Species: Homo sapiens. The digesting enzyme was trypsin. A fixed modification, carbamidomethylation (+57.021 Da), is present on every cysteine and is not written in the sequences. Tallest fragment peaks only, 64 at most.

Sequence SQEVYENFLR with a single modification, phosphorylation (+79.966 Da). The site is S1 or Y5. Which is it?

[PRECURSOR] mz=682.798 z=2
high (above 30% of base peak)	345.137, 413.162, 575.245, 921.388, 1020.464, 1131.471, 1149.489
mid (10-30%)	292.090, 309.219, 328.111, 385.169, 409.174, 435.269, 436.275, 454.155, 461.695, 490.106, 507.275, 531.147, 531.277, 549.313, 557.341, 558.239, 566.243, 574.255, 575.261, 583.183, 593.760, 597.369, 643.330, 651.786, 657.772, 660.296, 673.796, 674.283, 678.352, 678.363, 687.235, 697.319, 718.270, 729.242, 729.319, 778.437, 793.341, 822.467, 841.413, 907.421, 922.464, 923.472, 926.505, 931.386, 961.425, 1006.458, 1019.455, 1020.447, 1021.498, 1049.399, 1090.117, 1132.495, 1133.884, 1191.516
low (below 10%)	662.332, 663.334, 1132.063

Ion(s) b(3) at 345.137, y(6) at 921.388 and y(8) at 1149.489: match for Y5, no match for S1. The peptide is SQEVY(ph)ENFLR; the site is Y5.

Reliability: 99%
Peak identities:
- b(3)-NH3, 328.11
- b(3), 345.14
- y(3), 435.27
- y(4), 549.31
- y(8)-H2O++, 566.24
- y(8)++, 575.25
- parent-H2O++, 673.80
- parent-NH3++, 674.28
- y(5), 678.35
- b(5), 687.24
- y(6), 921.39
- y(7), 1020.45
- y(8)-H2O, 1131.47
- y(8), 1149.49